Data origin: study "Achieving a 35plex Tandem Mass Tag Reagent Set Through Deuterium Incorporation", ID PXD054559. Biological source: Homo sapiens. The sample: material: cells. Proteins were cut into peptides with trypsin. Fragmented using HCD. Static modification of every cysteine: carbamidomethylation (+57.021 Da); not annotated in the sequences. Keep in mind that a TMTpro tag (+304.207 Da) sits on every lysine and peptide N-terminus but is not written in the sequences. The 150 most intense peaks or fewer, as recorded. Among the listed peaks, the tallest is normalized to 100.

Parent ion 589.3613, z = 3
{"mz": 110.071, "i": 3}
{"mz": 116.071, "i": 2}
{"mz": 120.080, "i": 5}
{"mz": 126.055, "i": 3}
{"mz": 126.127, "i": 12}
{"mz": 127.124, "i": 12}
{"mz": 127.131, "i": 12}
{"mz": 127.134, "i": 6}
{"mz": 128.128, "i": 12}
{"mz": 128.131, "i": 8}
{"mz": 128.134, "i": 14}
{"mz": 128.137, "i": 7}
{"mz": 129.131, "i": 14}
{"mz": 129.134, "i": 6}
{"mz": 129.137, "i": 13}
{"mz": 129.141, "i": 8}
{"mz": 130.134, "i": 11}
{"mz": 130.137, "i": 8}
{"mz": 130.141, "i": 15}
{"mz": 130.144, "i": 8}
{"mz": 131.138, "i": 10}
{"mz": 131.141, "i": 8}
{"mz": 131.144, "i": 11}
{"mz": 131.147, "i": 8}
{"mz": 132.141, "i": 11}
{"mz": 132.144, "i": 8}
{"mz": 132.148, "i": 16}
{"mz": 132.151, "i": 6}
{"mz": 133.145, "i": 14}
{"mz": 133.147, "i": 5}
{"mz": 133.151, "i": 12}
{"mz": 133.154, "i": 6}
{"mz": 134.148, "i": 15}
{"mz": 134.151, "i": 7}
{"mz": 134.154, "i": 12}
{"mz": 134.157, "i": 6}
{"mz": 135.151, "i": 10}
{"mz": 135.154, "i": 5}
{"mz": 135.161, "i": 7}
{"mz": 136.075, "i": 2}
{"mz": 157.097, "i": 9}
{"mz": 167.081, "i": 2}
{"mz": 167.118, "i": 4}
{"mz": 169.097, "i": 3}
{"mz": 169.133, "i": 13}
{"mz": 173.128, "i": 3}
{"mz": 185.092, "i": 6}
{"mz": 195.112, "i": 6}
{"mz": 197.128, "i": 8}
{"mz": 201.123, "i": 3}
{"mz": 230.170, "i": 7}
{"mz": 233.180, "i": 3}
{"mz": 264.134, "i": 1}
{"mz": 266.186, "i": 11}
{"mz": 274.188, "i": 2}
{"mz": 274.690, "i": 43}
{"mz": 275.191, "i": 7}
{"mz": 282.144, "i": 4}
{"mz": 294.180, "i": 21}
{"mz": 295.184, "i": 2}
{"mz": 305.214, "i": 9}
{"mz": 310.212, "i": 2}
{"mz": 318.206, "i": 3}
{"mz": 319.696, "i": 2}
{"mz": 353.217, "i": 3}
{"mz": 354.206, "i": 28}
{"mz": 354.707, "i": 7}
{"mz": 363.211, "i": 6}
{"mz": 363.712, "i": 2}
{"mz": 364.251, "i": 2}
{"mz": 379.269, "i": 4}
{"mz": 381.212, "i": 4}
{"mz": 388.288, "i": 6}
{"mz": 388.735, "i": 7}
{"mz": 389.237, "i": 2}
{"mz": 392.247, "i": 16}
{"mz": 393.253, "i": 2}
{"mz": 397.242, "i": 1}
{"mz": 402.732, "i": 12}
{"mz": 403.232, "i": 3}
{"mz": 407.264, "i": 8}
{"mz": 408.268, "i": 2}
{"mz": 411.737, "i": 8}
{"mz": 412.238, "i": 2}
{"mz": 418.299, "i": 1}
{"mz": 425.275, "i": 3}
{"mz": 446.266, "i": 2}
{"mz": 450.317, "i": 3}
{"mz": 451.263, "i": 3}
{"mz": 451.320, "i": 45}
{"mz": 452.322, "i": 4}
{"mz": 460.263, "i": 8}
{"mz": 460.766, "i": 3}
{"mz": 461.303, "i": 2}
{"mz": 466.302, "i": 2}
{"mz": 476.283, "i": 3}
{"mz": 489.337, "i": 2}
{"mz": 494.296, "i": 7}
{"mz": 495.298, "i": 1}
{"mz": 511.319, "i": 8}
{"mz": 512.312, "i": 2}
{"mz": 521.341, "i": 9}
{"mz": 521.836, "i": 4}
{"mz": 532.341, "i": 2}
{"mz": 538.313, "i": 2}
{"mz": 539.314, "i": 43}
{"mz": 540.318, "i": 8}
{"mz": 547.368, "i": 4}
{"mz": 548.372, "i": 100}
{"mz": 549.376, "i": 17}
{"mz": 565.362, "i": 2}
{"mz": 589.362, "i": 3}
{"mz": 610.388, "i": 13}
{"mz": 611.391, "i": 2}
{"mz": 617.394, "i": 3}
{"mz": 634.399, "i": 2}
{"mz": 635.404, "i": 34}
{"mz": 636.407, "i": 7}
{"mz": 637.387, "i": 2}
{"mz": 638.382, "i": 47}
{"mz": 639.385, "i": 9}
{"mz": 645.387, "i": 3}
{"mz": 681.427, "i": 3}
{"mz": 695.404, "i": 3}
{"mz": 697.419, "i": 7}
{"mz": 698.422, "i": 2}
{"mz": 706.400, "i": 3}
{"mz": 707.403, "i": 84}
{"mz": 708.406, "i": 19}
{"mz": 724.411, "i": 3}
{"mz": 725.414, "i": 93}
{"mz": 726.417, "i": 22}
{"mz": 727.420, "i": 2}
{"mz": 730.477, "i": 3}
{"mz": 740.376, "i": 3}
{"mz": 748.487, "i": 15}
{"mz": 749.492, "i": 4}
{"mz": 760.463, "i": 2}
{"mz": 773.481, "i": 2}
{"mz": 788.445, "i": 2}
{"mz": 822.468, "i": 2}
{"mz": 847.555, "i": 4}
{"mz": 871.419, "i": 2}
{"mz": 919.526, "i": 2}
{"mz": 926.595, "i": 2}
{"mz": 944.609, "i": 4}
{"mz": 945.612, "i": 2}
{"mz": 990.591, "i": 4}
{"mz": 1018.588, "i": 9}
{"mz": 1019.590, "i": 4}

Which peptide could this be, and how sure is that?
{"SFVSPPVLSPK": 0.99}

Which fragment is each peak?
immonium F at 120.080, reporter at 126.127, reporter at 127.124, reporter at 127.131, reporter at 127.134, reporter at 128.128, reporter at 128.131, reporter at 128.134, reporter at 128.137, reporter at 129.131, reporter at 129.134, reporter at 129.137, reporter at 129.141, reporter at 130.134, reporter at 130.137, reporter at 130.141, reporter at 130.144, reporter at 131.138, reporter at 131.141, reporter at 131.144, reporter at 131.147, reporter at 132.141, reporter at 132.144, reporter at 132.148, reporter at 132.151, reporter at 133.145, reporter at 133.147, reporter at 133.151, reporter at 133.154, reporter at 134.148, reporter at 134.151, reporter at 134.154, reporter at 134.157, reporter at 135.151, reporter at 135.154, reporter at 135.161, int(SP-CO) at 157.097, int(SP-H2O) at 167.081, int(PP-CO) at 167.118, int(PV-CO) at 169.133, int(LS-CO) at 173.128, int(SP) at 185.092, int(PP) at 195.112, int(PV) at 197.128, int(LS) at 201.123, int(SPP-H2O) at 264.134, y2++ at 274.690, y2++ M+1 at 275.191, int(SPP) at 282.144, int(PPV) at 294.180, int(PPV) M+1 at 295.184, whole tag at 305.214, int(PVL) at 310.212, y3++ at 318.206, a1 at 364.251, int(VSPP) at 381.212, b1 at 392.247, b1 M+1 at 393.253, int(PVLS) at 397.242, int(PPVL) at 407.264, int(PPVL) M+1 at 408.268, y1 at 451.320, y1 M+1 at 452.322, int(PPVLS) at 494.296, int(PPVLS) M+1 at 495.298, a2 at 511.319, b2 at 539.314, b2 M+1 at 540.318, y2 at 548.372, y2 M+1 at 549.376, parent+++ at 589.362, a3 at 610.388, a3 M+1 at 611.391, y3-H2O at 617.394, y3 at 635.404, y3 M+1 at 636.407, b3 at 638.382, b3 M+1 at 639.385, a4 at 697.419, a4 M+1 at 698.422, b4-H2O at 707.403, b4-H2O M+1 at 708.406, b4 at 725.414, b4 M+1 at 726.417, b4 M+2 at 727.420, y4-H2O at 730.477, y4 at 748.487, y4 M+1 at 749.492, b5 at 822.468, y5 at 847.555, b6 at 919.526, y6-H2O at 926.595, y6 at 944.609, y6 M+1 at 945.612, a7 at 990.591, b7 at 1018.588, b7 M+1 at 1019.590

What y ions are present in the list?
y1, y2, y3, y4, y5 and y6.

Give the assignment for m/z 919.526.
The peak at m/z 919.526 belongs to b6, i.e. the first 6 residues (SFVSPP), charge 1+.

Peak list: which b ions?
b1, b2, b3, b4, b5, b6 and b7.